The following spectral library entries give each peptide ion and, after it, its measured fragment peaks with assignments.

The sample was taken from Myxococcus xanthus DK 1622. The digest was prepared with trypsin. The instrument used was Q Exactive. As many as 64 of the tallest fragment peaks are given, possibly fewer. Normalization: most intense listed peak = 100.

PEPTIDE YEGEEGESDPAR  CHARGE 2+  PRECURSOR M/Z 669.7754
    mass=102.055, height=7 imm E
    mass=136.076, height=100 imm Y
    mass=159.076, height=4 int EG-CO
    mass=175.119, height=16 y1
    mass=187.072, height=7 int EG
    mass=202.086, height=7
    mass=213.217, height=4
    mass=265.118, height=67 a2
    mass=293.113, height=37 b2
    mass=298.102, height=5 int EGE-H2O
    mass=316.113, height=6 int EGE
    mass=343.209, height=95 y3
    mass=350.134, height=14 b3
    mass=359.026, height=5
    mass=545.268, height=15 y5
    mass=731.338, height=39 y7
    mass=732.332, height=5
    mass=737.283, height=5
    mass=843.341, height=6 y8-NH3
    mass=860.367, height=23 y8
    mass=1046.439, height=56 y10
    mass=1047.429, height=12
ID confidence: 99%

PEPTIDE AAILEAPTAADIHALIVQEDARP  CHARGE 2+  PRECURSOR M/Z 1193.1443
    mass=175.119, height=7
    mass=211.145, height=4
    mass=227.175, height=8 int IL
    mass=243.134, height=10 int LE
    mass=256.166, height=47 b3
    mass=263.142, height=18
    mass=314.171, height=18 int LEA
    mass=327.202, height=7
    mass=334.177, height=11
    mass=341.254, height=4 a4
    mass=343.163, height=9
    mass=343.208, height=47 y3
    mass=352.189, height=21
    mass=369.249, height=18 b4
    mass=385.208, height=22
    mass=389.148, height=8
    mass=428.254, height=7
    mass=438.237, height=6
    mass=453.271, height=7
    mass=456.253, height=26
    mass=458.238, height=8 y4
    mass=470.299, height=10 a5
    mass=498.293, height=25 b5
    mass=524.308, height=8
    mass=527.248, height=8
    mass=541.335, height=9 a6
    mass=569.333, height=19 b6
    mass=706.355, height=4
    mass=715.334, height=17 y6
    mass=777.395, height=4
    mass=814.406, height=26 y7
    mass=908.983, height=26 y17 2+
    mass=927.487, height=20 y8
    mass=944.500, height=21 y18 2+
    mass=1009.531, height=7
    mass=1040.576, height=22 y9
    mass=1111.610, height=26 y10
    mass=1136.107, height=4
    mass=1161.600, height=4
    mass=1175.608, height=17
    mass=1246.651, height=15
    mass=1247.656, height=16
    mass=1248.670, height=38 y11
    mass=1274.663, height=4 b13
    mass=1345.719, height=16 b14
    mass=1361.752, height=27 y12
    mass=1458.802, height=13 b15
    mass=1459.773, height=8 y13-NH3
    mass=1476.782, height=17 y13
    mass=1546.794, height=4
    mass=1547.818, height=30 y14
    mass=1548.801, height=14
    mass=1571.874, height=7 b16
    mass=1572.855, height=4
    mass=1618.845, height=9 y15
    mass=1619.825, height=8
    mass=1719.899, height=10 y16
    mass=1799.939, height=8 y17-NH3
    mass=1816.959, height=100 y17
    mass=1887.996, height=20 y18
    mass=1888.963, height=16
    mass=2017.020, height=13 y19
    mass=2035.019, height=7
    mass=2043.075, height=4 b20
ID confidence: 99%

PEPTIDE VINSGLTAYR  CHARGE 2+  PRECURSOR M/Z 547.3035
    mass=86.097, height=78 imm L/I
    mass=87.056, height=5 imm N
    mass=88.040, height=2
    mass=136.076, height=2 imm Y
    mass=157.061, height=2
    mass=174.087, height=4 int NS-CO
    mass=175.119, height=9 y1
    mass=184.071, height=2 int NS-H2O
    mass=185.165, height=100 a2
    mass=202.082, height=9 int NS
    mass=213.160, height=28 b2
    mass=228.134, height=6 int IN
    mass=259.104, height=3 int NSG
    mass=321.155, height=3 y2-NH3
    mass=327.201, height=5 b3
    mass=338.183, height=3 y2
    mass=355.161, height=1
    mass=372.188, height=2 int INSG
    mass=409.220, height=6 y3
    mass=409.710, height=2
    mass=432.223, height=3 y8-H2O 2+
    mass=510.267, height=16 y4
    mass=623.350, height=6 y5
    mass=680.371, height=21 y6
    mass=749.395, height=2 y7-H2O
    mass=767.404, height=24 y7
    mass=863.434, height=6 y8-H2O
    mass=864.423, height=10 y8-NH3
    mass=881.447, height=84 y8
    mass=977.507, height=2 y9-NH3
    mass=994.533, height=4 y9
ID confidence: 99%

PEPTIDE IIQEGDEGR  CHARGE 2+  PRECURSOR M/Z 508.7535
    mass=72.082, height=19
    mass=74.061, height=11
    mass=84.045, height=10 imm E-H2O
    mass=84.081, height=33
    mass=86.097, height=100 imm L/I
    mass=87.056, height=4
    mass=88.040, height=2 imm D
    mass=101.071, height=21 imm Q
    mass=110.072, height=19
    mass=112.087, height=6 imm R-NH3
    mass=115.087, height=3
    mass=116.071, height=3
    mass=127.087, height=2
    mass=129.102, height=39
    mass=130.086, height=6
    mass=131.118, height=2
    mass=136.075, height=4
    mass=143.118, height=4
    mass=145.097, height=4
    mass=147.113, height=7
    mass=155.082, height=6
    mass=158.092, height=4 y1-NH3
    mass=159.076, height=2
    mass=166.113, height=2
    mass=173.092, height=6
    mass=175.119, height=16 y1
    mass=186.124, height=2
    mass=195.077, height=2
    mass=199.180, height=48 a2
    mass=209.103, height=4
    mass=213.087, height=5
    mass=215.114, height=2 y2-NH3
    mass=226.119, height=4
    mass=227.175, height=12 b2
    mass=230.113, height=3
    mass=232.141, height=13 y2
    mass=241.081, height=6
    mass=242.150, height=4 int IQ
    mass=243.109, height=5
    mass=270.108, height=3
    mass=272.153, height=5
    mass=288.203, height=3
    mass=301.185, height=3
    mass=302.607, height=3
    mass=361.182, height=18 y3
    mass=386.665, height=17 y7-H2O 2+
    mass=397.054, height=2
    mass=400.254, height=2
    mass=446.235, height=2
    mass=471.294, height=4
    mass=479.253, height=17
    mass=533.232, height=16 y5
    mass=638.360, height=2
    mass=644.261, height=3 y6-H2O
    mass=662.274, height=15 y6
    mass=701.336, height=2
    mass=702.339, height=5
    mass=706.420, height=3
    mass=772.317, height=6 y7-H2O
    mass=773.305, height=14 y7-NH3
    mass=787.397, height=4
    mass=788.391, height=5
    mass=790.333, height=31 y7
    mass=903.411, height=6 y8
ID confidence: 99%

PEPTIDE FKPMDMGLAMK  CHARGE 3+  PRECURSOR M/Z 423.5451
    mass=88.040, height=5 imm D
    mass=104.053, height=87 imm M
    mass=110.072, height=11
    mass=115.087, height=19
    mass=117.102, height=6
    mass=120.081, height=77 imm F
    mass=127.087, height=7
    mass=129.102, height=100 y1-H2O
    mass=130.086, height=24 y1-NH3
    mass=133.061, height=4
    mass=143.118, height=35 int GL-CO
    mass=147.113, height=49 y1
    mass=153.102, height=8
    mass=171.076, height=4
    mass=171.113, height=21 int GL
    mass=175.090, height=8 int AM-CO
    mass=175.119, height=10
    mass=183.113, height=4
    mass=185.128, height=5 int LA
    mass=197.129, height=4
    mass=200.139, height=11
    mass=201.106, height=13 int PM-CO
    mass=203.085, height=4 int AM
    mass=214.636, height=8
    mass=219.080, height=4 int MD-CO
    mass=228.134, height=14
    mass=229.101, height=9 int PM
    mass=238.638, height=5
    mass=242.150, height=35 int GLA
    mass=247.074, height=4 int MD
    mass=260.143, height=5 y2-H2O
    mass=276.171, height=14 b2
    mass=278.153, height=37 y2
    mass=281.197, height=4
    mass=297.160, height=14
    mass=297.193, height=4
    mass=302.154, height=4 int MGL
    mass=310.148, height=4 b5 2+
    mass=316.167, height=6 int LAM
    mass=337.671, height=3
    mass=344.128, height=56 int PMD
    mass=345.127, height=6
    mass=345.163, height=4
    mass=349.190, height=41 y3
    mass=361.154, height=5
    mass=373.189, height=5 int MGLA
    mass=385.189, height=4
    mass=462.274, height=12 y4
    mass=472.223, height=6 int KPMD
    mass=494.271, height=6
    mass=500.217, height=6
    mass=519.296, height=46 y5
    mass=529.309, height=10
    mass=532.189, height=4 int PMDMG
    mass=601.368, height=5
    mass=619.291, height=11 b5
    mass=628.378, height=4
    mass=631.332, height=5
    mass=650.335, height=9 y6
    mass=702.369, height=7
    mass=757.422, height=5
    mass=765.366, height=7 y7
    mass=815.451, height=7
    mass=896.411, height=4 y8
ID confidence: 99%

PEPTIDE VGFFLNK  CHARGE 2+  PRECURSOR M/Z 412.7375
    mass=66.618, height=4
    mass=70.066, height=16
    mass=72.082, height=100 imm V
    mass=74.061, height=2
    mass=84.045, height=1
    mass=84.082, height=6 imm K-NH3
    mass=86.097, height=22 imm L/I
    mass=110.072, height=2
    mass=120.081, height=37 imm F
    mass=129.102, height=18 a2
    mass=130.086, height=3 y1-NH3
    mass=136.076, height=3
    mass=143.118, height=2
    mass=147.113, height=6 y1
    mass=157.097, height=10 b2
    mass=157.134, height=2
    mass=171.113, height=2
    mass=175.120, height=3
    mass=177.102, height=2 int GF-CO
    mass=183.149, height=3
    mass=199.181, height=2
    mass=205.097, height=2 int GF
    mass=211.145, height=3
    mass=226.119, height=3
    mass=228.135, height=1 int LN
    mass=233.165, height=3
    mass=244.129, height=4 y2-NH3
    mass=244.165, height=4
    mass=261.156, height=16 y2
    mass=267.149, height=4 int FF-CO
    mass=295.145, height=3 int FF
    mass=300.156, height=1
    mass=307.145, height=1
    mass=352.166, height=10 int GFF
    mass=357.217, height=1 y3-NH3
    mass=374.239, height=7 y3
    mass=391.233, height=2
    mass=462.273, height=2
    mass=465.248, height=1 int GFFL
    mass=521.310, height=7 y4
    mass=640.409, height=1
    mass=668.377, height=4 y5
    mass=708.374, height=1 y6-NH3
    mass=725.398, height=13 y6
ID confidence: 99%